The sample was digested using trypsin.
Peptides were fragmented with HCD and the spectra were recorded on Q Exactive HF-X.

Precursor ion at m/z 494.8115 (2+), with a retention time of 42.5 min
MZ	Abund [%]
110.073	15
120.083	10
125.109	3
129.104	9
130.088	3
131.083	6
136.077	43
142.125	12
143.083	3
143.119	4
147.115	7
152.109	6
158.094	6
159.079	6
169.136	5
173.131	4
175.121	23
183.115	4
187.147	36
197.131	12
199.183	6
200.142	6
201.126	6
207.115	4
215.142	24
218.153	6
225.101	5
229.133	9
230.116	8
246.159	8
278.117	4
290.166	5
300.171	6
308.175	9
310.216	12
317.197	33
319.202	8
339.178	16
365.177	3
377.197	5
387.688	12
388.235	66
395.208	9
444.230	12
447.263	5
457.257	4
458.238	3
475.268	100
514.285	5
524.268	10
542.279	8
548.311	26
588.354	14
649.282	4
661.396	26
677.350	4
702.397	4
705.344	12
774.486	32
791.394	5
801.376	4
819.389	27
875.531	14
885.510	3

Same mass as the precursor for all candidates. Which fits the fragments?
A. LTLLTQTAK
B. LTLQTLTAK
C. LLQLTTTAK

Option A.

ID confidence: very strong, 99%
Ion assignments: 129.10 [y1-H2O]; 130.09 [y1-NH3]; 147.12 [y1]; 187.15 [a2]; 197.13 [b2-H2O]; 200.14 [y2-H2O]; 201.13 [y2-NH3]; 215.14 [b2]; 218.15 [y2]; 310.22 [b3-H2O]; 319.20 [y3]; 447.26 [y4]; 548.31 [y5]; 661.40 [y6]; 774.49 [y7]; 875.53 [y8]